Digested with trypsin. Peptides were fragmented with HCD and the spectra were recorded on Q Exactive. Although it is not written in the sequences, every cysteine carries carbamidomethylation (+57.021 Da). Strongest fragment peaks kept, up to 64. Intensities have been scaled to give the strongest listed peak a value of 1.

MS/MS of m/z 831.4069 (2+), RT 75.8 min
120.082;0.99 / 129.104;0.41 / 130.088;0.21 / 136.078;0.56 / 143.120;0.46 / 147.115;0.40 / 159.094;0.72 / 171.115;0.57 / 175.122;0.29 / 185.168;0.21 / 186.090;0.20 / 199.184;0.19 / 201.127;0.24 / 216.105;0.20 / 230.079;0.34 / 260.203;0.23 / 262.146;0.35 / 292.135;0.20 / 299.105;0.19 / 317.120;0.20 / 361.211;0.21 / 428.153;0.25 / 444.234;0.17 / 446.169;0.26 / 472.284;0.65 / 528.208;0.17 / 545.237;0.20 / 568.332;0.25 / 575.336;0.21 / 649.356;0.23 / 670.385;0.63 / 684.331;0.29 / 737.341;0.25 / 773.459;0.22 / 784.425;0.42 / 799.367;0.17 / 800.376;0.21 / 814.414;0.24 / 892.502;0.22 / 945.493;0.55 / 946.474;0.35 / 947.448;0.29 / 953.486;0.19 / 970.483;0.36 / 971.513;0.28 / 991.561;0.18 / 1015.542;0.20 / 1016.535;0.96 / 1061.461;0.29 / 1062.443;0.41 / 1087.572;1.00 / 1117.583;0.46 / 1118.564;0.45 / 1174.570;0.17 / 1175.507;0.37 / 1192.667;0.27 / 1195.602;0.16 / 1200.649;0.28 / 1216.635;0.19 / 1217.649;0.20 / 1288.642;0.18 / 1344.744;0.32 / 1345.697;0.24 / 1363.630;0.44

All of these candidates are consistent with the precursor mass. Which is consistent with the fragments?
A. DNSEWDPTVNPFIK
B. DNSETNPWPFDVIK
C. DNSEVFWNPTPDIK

It's C: DNSEVFWNPTPDIK. b and y ions matched: 4 for A, 4 for B and 8 for C.

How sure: almost certain, 99%
Assigned peaks: 120.082 (Imm-F) | 159.094 (Imm-W) | 472.284 (y4) | 670.385 (y6) | 1117.583 (y9) | 784.425 (y7) | 129.104 (y1-H2O) | 147.115 (y1) | 230.079 (b2) | 428.153 (b4-H2O) | 1345.697 (y11) | 260.203 (y2) | 130.088 (y1-NH3) | 1217.649 (y10 isotope) | 299.105 (b3-H2O) | 953.486 (y8-NH3) | 1216.635 (y10) | 528.208 (b5-NH3)